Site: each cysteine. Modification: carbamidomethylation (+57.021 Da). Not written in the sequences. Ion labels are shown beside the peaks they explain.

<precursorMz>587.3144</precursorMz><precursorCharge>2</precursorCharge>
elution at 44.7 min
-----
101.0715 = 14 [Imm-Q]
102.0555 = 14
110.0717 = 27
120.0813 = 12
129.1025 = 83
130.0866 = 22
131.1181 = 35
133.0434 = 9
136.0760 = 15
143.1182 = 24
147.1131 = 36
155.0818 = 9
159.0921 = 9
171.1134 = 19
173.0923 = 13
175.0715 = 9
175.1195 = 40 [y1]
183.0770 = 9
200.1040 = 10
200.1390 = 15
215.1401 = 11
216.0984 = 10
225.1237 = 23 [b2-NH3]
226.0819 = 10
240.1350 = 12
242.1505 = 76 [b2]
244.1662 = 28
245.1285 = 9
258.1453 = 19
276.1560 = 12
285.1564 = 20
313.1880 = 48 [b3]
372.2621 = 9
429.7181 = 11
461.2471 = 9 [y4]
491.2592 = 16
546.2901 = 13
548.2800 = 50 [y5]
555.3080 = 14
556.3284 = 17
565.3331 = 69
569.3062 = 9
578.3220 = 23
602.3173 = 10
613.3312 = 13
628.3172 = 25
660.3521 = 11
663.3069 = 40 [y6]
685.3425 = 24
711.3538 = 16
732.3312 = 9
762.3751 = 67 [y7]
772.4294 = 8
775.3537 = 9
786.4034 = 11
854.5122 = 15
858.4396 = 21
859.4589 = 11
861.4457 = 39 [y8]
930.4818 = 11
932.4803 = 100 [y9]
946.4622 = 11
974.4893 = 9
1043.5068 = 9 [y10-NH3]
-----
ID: LQAVVDSSAQR (0.99)
Mods: none
Chemical formula: C48H84N16O18
Monoisotopic mass: 1172.6149 Da
Mass error: -0.6 ppm
Bond coverage: 7 of 10
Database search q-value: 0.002
Observed mass: 1172.614 Da

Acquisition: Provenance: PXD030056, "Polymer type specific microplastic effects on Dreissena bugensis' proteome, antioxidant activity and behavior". The material is from Dreissena rostriformis bugensis. The protease used was trypsin. The measurements were made on Q Exactive HF-X.